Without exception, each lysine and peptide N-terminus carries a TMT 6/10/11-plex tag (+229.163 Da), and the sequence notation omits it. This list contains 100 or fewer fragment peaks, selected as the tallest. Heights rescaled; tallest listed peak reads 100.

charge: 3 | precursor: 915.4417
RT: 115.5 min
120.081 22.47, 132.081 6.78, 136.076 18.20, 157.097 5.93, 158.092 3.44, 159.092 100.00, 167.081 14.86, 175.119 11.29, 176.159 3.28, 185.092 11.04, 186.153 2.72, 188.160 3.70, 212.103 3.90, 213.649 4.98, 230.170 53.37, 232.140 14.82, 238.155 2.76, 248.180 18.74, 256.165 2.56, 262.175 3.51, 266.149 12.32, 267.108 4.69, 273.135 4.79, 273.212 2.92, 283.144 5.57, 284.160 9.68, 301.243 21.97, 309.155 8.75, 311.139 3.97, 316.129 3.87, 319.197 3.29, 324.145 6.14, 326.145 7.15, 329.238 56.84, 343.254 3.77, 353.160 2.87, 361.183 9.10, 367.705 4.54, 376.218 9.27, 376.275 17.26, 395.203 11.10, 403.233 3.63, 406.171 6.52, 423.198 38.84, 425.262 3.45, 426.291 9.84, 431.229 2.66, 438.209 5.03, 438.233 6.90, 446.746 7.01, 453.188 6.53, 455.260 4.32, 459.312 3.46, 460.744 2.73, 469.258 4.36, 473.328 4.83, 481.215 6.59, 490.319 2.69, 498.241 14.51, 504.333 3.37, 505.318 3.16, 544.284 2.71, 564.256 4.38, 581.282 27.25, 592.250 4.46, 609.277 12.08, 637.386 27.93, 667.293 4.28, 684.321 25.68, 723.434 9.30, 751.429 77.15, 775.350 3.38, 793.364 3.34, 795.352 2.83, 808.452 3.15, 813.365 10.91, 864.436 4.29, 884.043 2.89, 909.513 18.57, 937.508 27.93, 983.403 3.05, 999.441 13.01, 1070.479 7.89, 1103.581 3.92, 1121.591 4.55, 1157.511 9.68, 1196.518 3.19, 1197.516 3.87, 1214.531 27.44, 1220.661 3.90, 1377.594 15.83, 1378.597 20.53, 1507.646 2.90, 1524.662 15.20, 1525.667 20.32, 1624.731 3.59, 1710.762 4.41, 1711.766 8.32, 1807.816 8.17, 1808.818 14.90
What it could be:
1. VPPNNWPSVFYGSAWEWHEGR - 99%
Chemical formula: C127[13C]4H175N32[15N]O33
Cleavages seen: 19 of 20
Neutral mass: 2743.303 Da
Order not fixed by the main ion series: P3-N4
Fragment matches:
* 175.12 = y1
* 232.14 = y2
* 361.18 = y3
* 498.24 = y4
* 684.32 = y5
* 813.37 = y6
* 999.44 = y7
* 1070.48 = y8
* 1157.51 = y9
* 1214.53 = y10
* 1377.59 = y11
* 1524.66 = y12
* 1710.76 = y14
* 1807.82 = y15
* 329.24 = b1
* 426.29 = b2
* 637.39 = b4
* 751.43 = b5
* 937.51 = b6
* 1121.59 = b8
* 1220.66 = b9
* 158.09 = y1-NH3
* 481.22 = y4-NH3
* 667.29 = y5-NH3
* 795.35 = y6-H2O
* 1196.52 = y10-H2O
* 1197.52 = y10-NH3
* 1507.65 = y12-NH3
* 1103.58 = b8-H2O
* 301.24 = a1
* 723.43 = a5
* 909.51 = a6
* 157.10 = internal PS-CO
* 167.08 = internal PS-H2O
* 185.09 = internal PS
* 212.10 = internal PN
* 266.15 = internal PSV-H2O
* 267.11 = internal HE
* 283.14 = internal FY-CO
* 284.16 = internal PSV
* 309.16 = internal PPN
* 311.14 = internal FY
* 316.13 = internal WE
* 324.15 = internal WH
* 326.15 = internal PNN
* 423.20 = internal PPNN
* 431.23 = internal PSVF
* 453.19 = internal EWH
* 609.28 = internal PPNNW
* 120.08 = F immonium
* 136.08 = Y immonium
* 159.09 = W immonium
* 230.17 = intact tag
* 1378.60 = y11 isotope
* 1525.67 = y12 isotope
* 1711.77 = y14 isotope
* 1808.82 = y15 isotope

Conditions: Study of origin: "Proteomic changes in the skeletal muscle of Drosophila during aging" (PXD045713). Species: Drosophila melanogaster. The sample: run type: fraction series; strain: w1118; material: thorax (skeletal muscle), male; mixed conditions: age 1 week and 8 weeks; fraction: 8. The digestion used trypsin. Measured on Orbitrap Fusion (HCD).